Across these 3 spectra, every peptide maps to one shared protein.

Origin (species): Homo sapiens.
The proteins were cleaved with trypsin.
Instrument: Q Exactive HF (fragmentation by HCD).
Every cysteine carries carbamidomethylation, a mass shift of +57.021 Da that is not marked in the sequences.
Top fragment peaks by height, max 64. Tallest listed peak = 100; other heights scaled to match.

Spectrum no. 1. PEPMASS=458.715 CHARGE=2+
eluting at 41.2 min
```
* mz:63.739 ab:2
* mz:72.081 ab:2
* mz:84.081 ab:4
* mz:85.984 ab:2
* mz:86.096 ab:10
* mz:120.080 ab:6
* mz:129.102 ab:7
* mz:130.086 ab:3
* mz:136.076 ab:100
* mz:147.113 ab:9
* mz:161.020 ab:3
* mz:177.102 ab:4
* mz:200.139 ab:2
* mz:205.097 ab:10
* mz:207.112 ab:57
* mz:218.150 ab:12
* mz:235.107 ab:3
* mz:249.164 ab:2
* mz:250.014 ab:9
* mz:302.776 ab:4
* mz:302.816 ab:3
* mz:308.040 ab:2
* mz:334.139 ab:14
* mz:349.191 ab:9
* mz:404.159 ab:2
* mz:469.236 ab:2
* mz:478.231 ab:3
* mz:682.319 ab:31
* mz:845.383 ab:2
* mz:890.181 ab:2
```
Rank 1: AYGFEMAK
Estimated probability: 0.99
Fragment annotation: Imm-K-NH3 at 84.081; Imm-F at 120.080; y1-H2O at 129.102; y1-NH3 at 130.086; Imm-Y at 136.076; y1 at 147.113; internal-GF-CO at 177.102; y2-H2O at 200.139; internal-GF at 205.097; a2 at 207.112; y2 at 218.150; b2 at 235.107; internal-GFE at 334.139; y3 at 349.191; y4 at 478.231; y6 at 682.319; y7 at 845.383

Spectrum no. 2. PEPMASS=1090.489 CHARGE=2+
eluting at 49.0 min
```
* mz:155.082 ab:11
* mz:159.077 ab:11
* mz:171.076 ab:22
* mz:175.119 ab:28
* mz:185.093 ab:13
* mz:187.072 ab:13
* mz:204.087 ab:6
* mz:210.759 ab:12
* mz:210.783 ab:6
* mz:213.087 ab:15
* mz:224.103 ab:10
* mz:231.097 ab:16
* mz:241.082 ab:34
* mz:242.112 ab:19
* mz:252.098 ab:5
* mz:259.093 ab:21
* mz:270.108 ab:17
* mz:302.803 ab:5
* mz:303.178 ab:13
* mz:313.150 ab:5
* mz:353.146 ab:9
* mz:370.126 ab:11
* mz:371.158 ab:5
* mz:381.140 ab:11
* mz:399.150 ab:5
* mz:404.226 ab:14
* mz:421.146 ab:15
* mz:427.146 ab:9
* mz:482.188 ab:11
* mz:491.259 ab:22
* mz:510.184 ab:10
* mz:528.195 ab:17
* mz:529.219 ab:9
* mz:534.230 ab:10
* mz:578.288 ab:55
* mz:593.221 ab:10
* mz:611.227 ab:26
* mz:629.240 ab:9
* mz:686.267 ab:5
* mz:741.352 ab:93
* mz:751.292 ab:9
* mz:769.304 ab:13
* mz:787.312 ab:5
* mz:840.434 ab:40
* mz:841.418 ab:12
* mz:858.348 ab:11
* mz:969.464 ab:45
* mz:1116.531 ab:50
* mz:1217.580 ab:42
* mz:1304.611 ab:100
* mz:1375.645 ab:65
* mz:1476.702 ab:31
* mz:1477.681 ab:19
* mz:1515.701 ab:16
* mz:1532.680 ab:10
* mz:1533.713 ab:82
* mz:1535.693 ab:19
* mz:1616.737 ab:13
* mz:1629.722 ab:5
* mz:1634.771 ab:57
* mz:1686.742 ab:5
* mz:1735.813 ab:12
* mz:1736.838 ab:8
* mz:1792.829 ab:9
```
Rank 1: EEEGTTGTASTFEVYSSTQR
Estimated probability: 0.99
Fragment annotation: internal-GT at 159.077; y1 at 175.119; internal-EG at 187.072; a2 at 231.097; b2-H2O at 241.082; b2 at 259.093; y2 at 303.178; b3-H2O at 370.126; y3 at 404.226; b4-H2O at 427.146; y4 at 491.259; b5-H2O at 528.195; y5 at 578.288; b6-H2O at 629.240; b7-H2O at 686.267; y6 at 741.352; b8-H2O at 787.312; b9-H2O at 858.348; y8 at 969.464; y9 at 1116.531; y10 at 1217.580; y11 at 1304.611; y12 at 1375.645; y13 at 1476.702; y14-H2O at 1515.701; y14 at 1533.713; y15 at 1634.771; y16 at 1735.813; y17 at 1792.829

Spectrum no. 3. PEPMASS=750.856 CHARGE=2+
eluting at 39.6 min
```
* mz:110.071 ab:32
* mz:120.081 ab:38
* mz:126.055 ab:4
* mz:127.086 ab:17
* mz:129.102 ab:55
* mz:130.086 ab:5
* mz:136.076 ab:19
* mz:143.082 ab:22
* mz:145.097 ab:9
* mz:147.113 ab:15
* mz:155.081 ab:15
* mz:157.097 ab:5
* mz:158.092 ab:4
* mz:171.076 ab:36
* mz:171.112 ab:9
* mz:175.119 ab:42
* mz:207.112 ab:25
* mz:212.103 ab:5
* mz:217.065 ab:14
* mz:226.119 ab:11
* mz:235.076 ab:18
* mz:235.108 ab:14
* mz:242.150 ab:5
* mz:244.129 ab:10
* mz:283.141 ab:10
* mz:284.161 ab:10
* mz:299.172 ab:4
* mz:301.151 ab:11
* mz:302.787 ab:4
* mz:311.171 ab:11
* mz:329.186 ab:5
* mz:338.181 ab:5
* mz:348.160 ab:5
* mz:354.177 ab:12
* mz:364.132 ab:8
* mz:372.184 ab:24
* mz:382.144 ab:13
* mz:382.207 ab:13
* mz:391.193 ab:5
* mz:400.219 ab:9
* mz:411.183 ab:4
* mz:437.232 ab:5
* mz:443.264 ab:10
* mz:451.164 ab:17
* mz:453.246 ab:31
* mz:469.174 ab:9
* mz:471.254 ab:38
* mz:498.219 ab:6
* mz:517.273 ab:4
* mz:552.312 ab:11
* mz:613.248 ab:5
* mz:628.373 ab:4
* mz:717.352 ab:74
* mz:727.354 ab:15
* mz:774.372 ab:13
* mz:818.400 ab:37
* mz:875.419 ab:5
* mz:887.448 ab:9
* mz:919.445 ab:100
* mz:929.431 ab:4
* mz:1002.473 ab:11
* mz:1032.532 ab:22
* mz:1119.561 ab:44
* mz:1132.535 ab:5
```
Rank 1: SFM(+15.99)SLTTPTQSER
Estimated probability: 0.99
Fragment annotation: Imm-F at 120.081; y1-NH3 at 158.092; y1 at 175.119; a2 at 207.112; internal-M(+15.99)S-H2O at 217.065; internal-M(+15.99)S at 235.076; b2 at 235.108; internal-M(+15.99)SL at 348.160; b3-H2O at 364.132; b3 at 382.144; y3 at 391.193; b4-H2O at 451.164; b4 at 469.174; y6 at 717.352; y7 at 818.400; y8 at 919.445; y9 at 1032.532; y10 at 1119.561

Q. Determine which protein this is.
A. Versican core protein (VCAN, P13611).